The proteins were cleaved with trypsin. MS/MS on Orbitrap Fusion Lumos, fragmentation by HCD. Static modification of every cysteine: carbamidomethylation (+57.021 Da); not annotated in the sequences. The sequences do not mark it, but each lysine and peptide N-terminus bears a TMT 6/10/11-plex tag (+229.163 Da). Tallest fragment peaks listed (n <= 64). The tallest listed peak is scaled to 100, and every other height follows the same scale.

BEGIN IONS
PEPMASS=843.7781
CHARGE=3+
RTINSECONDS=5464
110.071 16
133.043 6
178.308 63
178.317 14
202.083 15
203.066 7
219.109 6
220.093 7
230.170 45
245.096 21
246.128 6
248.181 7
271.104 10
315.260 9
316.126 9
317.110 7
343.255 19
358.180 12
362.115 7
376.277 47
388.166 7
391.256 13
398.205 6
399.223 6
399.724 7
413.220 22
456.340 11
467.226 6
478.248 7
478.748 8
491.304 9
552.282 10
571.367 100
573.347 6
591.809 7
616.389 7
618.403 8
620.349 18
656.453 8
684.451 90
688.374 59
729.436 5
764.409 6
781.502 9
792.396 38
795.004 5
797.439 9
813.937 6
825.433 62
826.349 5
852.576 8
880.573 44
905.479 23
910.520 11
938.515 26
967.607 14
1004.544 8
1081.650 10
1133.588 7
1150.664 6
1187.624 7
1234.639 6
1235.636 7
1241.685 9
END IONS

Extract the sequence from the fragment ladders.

With m/z 843.7781 and charge 3+, the precursor has a neutral mass of 2528.312 Da.

y series, read from the C-terminus, starting from water plus a proton (19.018):
y1 376.277: +357.259 = K(+229.16)
y2 491.304: +115.027 = D
y3 620.349: +129.045 = E
y5 792.396: +172.047 = a gap that may be D + G (this step gives no order)
y6 905.479: +113.083 = L/I
y7 1004.544: +99.065 = V
y8 1133.588: +129.044 = E
y9 1234.639: +101.051 = T
Interval from the last y ion to the full peptide (MH+): 1294.68 = a gap of unknown composition

The b-ion series, read from the N-terminus, with a start of 1.007 (one proton):
b1 343.255: +342.248 = L/I with the terminal +229.16
b3 573.347: +230.092 = a gap that may be E + T, or M + V (this step gives no order)
b4 688.374: +115.027 = D
b5 825.433: +137.059 = H
b6 938.515: +113.082 = L/I

From b 938.515, y 1234.639 and the neutral mass: 357.17 = a gap of unknown composition

So far the sequence reads L<gap 230.092>DHL<gap 357.17>TEVL<gap 172.047>EDK, with masses in place of the unread parts. Mass does not tell L from I, so L stands for either.

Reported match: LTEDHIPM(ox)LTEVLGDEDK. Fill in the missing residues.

TE accounts for the 230.092 gap (calc. 230.090).
PM(ox)L accounts for the 357.17 gap (calc. 357.172).
GD accounts for the 172.047 gap (calc. 172.048).
The peptide's calculated mass is 2528.309 Da.

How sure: confident, 99%
Annotated peaks:
m/z 376.277: y1
m/z 491.304: y2
m/z 620.349: y3
m/z 792.396: y5
m/z 905.479: y6
m/z 1004.544: y7
m/z 1133.588: y8
m/z 1234.639: y9
m/z 343.255: b1
m/z 573.347: b3
m/z 688.374: b4
m/z 825.433: b5
m/z 413.220: b5++
m/z 938.515: b6
m/z 591.809: b8++
m/z 315.260: a1
m/z 797.439: a5
m/z 910.520: a6
m/z 358.180: internal-IPM(ox)
m/z 399.223: internal-EVLG
m/z 110.071: Imm-H
m/z 230.170: cleaved tag
m/z 1235.636: y9 M+1